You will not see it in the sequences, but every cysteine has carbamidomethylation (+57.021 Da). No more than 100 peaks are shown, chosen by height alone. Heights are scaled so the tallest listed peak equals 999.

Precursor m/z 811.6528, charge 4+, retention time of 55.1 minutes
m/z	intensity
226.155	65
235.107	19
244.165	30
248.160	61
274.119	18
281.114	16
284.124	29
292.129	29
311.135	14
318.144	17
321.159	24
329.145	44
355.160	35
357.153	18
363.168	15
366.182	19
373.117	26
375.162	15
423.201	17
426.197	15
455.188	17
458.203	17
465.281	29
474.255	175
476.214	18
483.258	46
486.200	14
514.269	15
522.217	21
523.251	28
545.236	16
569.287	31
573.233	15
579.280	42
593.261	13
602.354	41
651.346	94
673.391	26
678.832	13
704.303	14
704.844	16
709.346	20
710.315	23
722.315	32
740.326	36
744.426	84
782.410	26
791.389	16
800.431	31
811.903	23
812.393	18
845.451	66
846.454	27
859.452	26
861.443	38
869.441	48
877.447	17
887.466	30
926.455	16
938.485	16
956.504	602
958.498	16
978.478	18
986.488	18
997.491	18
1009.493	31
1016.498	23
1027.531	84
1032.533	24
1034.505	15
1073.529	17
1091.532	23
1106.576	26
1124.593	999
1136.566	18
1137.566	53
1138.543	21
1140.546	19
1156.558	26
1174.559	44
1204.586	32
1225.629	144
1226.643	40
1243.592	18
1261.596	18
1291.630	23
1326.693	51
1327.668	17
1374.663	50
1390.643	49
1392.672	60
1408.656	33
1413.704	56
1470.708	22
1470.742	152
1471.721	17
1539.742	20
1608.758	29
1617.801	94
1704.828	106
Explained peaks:
y(2): 248.160
y(4): 474.255
y(5): 602.354
y(6): 673.391
y(7): 744.426
y(8): 859.452
y(9): 956.504
y(10): 1027.531
y(10)^2: 514.269
y(11): 1124.593
y(12): 1225.629
y(13): 1326.693
y(14): 1413.704
y(15): 1470.742
y(16): 1617.801
y(17): 1704.828
y(18)^2: 926.455
y(22)^2: 1091.532
b(3): 366.182
b(4): 423.201
b(7): 740.326
b(12): 1204.586
b(13): 1291.630
b(14): 1392.672
b(15): 1539.742
y(9)-18: 938.485
y(11)-18: 1106.576
b(6)-18: 593.261
b(7)-18: 722.315
b(10)-17^2: 523.251
b(14)-18: 1374.663
b(16)-18: 1608.758
internal PK: 226.155
internal FS: 235.107
internal FGS-18: 274.119
internal APD: 284.124
internal FGS: 292.129
internal APDA: 355.160
internal AFGS: 363.168
internal PKPAA: 465.281
internal PDAAK: 483.258
y(12) 13C: 1226.643
First choice: FAFGSTEPKPAASTFSFGSTTPAPDAAKPETK
Probability correct: 99%
Formula: C147H219N35O48
Theoretical neutral mass: 3242.5772 Da
Precursor mass error: +1.5 ppm
Bond coverage: 22 of 31
Measured neutral mass: 3242.582 Da

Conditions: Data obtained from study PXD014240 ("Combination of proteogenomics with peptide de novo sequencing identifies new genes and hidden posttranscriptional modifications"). The specimen is from Sordaria macrospora. Conditions of this sample: strain: R19027 (wild type); genotype: wild type; genome: PRJNA391581; material: mycelium; time: 7 days; medium: BMM liquid medium; method: trypsin digestion, pH 8. Protease: trypsin.